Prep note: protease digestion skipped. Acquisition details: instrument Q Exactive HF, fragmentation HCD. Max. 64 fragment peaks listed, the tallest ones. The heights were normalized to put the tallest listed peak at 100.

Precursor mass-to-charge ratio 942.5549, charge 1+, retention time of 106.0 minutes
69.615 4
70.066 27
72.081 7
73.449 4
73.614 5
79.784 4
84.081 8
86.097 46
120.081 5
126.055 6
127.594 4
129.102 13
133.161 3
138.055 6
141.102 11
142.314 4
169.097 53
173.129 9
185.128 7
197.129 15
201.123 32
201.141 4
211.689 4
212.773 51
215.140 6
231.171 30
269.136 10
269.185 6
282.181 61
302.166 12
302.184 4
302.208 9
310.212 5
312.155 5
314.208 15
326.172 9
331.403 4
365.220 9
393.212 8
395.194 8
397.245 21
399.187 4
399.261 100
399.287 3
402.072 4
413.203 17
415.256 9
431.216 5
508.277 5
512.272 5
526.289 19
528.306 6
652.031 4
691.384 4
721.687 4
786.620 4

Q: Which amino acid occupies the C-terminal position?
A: Valine (V)

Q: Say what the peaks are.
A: y2 +LV at 231.171; y3 +A at 302.208; y4 +P at 399.261; y5 +E at 528.306; b2 +SL at 201.123; b3 +L at 314.208; b4 +T at 415.256; b4-H2O at 397.245; b5-H2O at 526.289; a2 at 173.129; internal PA-CO at 141.102; internal PA at 169.097; internal AL at 185.128; internal LT-H2O at 197.129; internal LT at 215.140; internal PAL at 282.181; internal TEPA at 399.187; P immonium at 70.066; V immonium at 72.081; L/I immonium at 86.097

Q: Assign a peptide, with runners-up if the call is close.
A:
#1 SLLTEPALV	0.99

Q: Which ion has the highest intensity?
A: The signal at m/z 399.261 corresponds to y4, namely the last 4 residues (PALV), charge 1+.

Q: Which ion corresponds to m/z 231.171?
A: Ion: y2. m/z: 231.171. Corresponds to the last 2 residues (LV), charge 1+.